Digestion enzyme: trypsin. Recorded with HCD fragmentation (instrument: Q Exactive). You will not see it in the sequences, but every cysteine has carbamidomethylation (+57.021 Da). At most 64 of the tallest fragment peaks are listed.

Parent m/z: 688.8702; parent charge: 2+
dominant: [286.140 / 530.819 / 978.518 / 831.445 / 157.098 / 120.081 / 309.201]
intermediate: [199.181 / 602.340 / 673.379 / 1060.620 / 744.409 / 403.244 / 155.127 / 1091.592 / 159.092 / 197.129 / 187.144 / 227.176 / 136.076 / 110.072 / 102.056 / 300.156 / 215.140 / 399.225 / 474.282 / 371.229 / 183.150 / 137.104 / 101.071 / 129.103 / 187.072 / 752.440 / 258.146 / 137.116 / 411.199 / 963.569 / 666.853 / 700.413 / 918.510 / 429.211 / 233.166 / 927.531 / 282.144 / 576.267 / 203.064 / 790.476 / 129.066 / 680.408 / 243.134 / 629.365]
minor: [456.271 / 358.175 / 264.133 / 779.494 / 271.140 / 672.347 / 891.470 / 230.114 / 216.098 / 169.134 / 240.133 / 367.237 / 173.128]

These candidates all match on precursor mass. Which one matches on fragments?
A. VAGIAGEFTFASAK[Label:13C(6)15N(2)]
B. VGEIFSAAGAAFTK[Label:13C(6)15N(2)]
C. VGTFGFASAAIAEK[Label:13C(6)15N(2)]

B. Matching the b and y ions to the spectrum gives 1 for A, 12 for B and 3 for C.

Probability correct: 0.99
Assignments:
y1	155.127
y3	403.244
y4	474.282
y6	602.340
y7	673.379
y8	744.409
y9	831.445
y10	978.518
y11	1091.592
b2	157.098
b3	286.140
b4	399.225
y1-H2O	137.116
y4-H2O	456.271
a2	129.103
a3	258.146
a4	371.229
internal AG-CO	101.071
internal AG	129.066
internal GE	187.072
internal EI-CO	215.140
internal SAA	230.114
internal EI	243.134
internal AAGA	271.140
internal GEI-H2O	282.144
internal GEI	300.156
imm(E)	102.056
imm(F)	120.081